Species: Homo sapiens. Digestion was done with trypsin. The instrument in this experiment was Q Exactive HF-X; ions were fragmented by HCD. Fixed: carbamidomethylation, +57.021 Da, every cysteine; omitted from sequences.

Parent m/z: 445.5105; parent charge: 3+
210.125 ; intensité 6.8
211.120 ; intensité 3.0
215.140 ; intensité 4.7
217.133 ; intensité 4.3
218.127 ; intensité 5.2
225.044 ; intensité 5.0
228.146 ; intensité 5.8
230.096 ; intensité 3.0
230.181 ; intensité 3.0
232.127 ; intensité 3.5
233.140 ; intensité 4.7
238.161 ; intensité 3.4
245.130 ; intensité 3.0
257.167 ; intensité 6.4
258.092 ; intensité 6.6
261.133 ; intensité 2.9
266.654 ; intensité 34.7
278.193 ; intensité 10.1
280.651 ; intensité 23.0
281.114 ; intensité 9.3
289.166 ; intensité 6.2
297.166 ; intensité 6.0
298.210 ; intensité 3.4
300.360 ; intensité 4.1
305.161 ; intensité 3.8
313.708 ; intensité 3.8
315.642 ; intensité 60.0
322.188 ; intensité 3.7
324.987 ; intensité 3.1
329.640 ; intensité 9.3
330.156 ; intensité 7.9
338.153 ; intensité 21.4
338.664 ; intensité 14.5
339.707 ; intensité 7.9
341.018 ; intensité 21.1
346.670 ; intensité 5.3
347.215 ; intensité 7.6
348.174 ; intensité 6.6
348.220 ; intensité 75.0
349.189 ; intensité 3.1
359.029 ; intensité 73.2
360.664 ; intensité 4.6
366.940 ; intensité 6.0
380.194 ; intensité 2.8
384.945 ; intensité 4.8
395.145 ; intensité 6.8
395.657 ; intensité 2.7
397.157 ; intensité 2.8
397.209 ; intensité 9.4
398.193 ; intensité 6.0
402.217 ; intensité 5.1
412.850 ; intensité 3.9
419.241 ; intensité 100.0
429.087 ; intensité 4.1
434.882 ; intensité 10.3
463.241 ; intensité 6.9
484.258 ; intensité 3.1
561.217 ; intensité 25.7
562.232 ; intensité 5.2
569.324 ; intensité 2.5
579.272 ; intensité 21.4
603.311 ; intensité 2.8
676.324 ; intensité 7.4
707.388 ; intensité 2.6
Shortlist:
1. ARS[Phospho]PS[Phospho]PCPFR, high, 99%
Backbone bonds with an ion: 6 of 9; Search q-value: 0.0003; Source protein: Inositol-trisphosphate 3-kinase B (ITPKB, P27987); Stretches of unproven order: A1-R2, P4-S5, F9-R10
Ions assigned:
* 210.125 = y3^2
* 211.120 = b2-NH3
* 228.146 = b2
* 281.114 = b5-H3PO4^2
* 297.166 = b3-H3PO4
* 305.161 = y2-NH3
* 322.188 = y2
* 329.640 = b6-H3PO4^2
* 330.156 = y5-NH3^2
* 338.664 = y5^2
* 395.145 = b3
* 402.217 = y3-NH3
* 412.850 = precursor-H3PO4^3
* 419.241 = y3
* 561.217 = b5-H3PO4
* 579.272 = y4
* 676.324 = y5